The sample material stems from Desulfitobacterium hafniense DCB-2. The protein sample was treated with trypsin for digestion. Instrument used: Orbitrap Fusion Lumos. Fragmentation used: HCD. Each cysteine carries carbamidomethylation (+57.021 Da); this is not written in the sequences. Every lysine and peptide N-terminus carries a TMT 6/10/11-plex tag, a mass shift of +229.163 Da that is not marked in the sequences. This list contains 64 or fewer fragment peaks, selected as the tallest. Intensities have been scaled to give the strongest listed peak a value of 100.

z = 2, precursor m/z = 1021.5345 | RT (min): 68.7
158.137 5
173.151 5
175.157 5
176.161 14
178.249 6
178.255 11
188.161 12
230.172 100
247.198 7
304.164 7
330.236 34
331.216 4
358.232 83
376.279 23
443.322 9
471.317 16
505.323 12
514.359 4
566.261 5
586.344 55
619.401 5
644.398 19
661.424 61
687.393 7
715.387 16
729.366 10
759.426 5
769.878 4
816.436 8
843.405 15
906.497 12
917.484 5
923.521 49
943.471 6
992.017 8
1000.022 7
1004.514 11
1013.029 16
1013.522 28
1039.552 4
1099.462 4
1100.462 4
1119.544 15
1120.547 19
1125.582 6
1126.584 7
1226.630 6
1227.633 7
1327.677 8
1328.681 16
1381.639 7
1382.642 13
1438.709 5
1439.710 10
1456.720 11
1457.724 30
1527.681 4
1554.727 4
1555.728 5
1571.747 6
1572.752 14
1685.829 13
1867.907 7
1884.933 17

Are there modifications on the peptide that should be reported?
Nope.

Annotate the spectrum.
- 376.279: y1
- 505.323: y2
- 661.424: y3
- 923.521: y5
- 1125.582: y7
- 1226.630: y8
- 1327.677: y9
- 1456.720: y10
- 1571.747: y11
- 358.232: b1
- 471.317: b2
- 586.344: b3
- 715.387: b4
- 816.436: b5
- 917.484: b6
- 1004.514: b7
- 1119.544: b8
- 1381.639: b10
- 644.398: y3-NH3
- 759.426: y4-NH3
- 906.497: y5-NH3
- 1438.709: y10-H2O
- 1554.727: y11-NH3
- 330.236: a1
- 443.322: a2
- 687.393: a4
- 1013.029: precursor-NH3²⁺
- 230.172: whole tag
- 1013.522: precursor-NH3²⁺ isotope
- 1120.547: b8 isotope
- 1126.584: y7 isotope
- 1227.633: y8 isotope
- 1555.728: y11-NH3 isotope

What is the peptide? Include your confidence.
{"QIDETTSDFDREK": "99%"}

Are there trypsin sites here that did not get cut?
missed=1; after R11.